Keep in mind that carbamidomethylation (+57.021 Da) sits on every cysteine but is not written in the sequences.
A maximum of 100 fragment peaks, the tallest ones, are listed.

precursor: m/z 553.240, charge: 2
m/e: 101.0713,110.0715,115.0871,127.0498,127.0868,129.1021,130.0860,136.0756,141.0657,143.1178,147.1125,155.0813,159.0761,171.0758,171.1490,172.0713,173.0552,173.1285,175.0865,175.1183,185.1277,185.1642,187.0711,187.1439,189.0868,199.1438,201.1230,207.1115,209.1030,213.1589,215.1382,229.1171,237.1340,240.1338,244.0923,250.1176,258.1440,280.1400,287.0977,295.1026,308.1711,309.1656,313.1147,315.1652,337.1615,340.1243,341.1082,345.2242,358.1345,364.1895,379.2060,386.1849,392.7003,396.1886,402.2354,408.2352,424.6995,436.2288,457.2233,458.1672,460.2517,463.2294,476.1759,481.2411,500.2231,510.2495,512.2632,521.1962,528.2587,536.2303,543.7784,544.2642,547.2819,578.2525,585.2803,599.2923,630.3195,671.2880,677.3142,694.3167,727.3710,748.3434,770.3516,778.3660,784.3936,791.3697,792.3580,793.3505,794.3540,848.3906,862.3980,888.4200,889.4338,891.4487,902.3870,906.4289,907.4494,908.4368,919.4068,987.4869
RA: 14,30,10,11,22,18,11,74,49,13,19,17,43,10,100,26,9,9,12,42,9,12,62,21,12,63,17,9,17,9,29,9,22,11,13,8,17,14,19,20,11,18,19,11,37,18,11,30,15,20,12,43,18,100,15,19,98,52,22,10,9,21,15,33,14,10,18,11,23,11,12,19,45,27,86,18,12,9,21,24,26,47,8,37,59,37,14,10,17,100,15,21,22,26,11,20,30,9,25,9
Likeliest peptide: ADGNYGAAHVM, very strong
Formula: C46H68N14O16S; Cleavages seen: 7 of 10; Taxon: Marchantia polymorpha; Precursor neutral mass: 1104.465 Da; Cleavage: one end was not made by the enzyme
Peak identities: 110.07 (H immonium), 136.08 (Y immonium), 159.08 (a2), 187.07 (b2), 244.09 (b3), 280.14 (int AAH), 287.10 (int DGN), 308.17 (int AHV), 337.16 (int GAAH), 340.12 (b4-18), 341.11 (b4-17), 358.13 (b4), 379.21 (int AAHV), 386.18 (y3), 457.22 (y4), 521.20 (b5), 528.26 (y5), 585.28 (y6), 748.34 (y7), 902.39 (y9-17), 919.41 (y9)

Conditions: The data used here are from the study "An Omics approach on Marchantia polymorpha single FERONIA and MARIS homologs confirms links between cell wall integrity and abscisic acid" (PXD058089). Source species: Marchantia polymorpha. Conditions of this sample: run type: fraction series; material: thallus with rhizoids; pooled conditions: Tak-1, Tak-2, Mpfer-1, Mpmri-1; extract: strong cation exchange fractionation; fraction: SCX fraction 5. Cleaved with trypsin. Precursors were fragmented using HCD; instrument: Q Exactive Plus.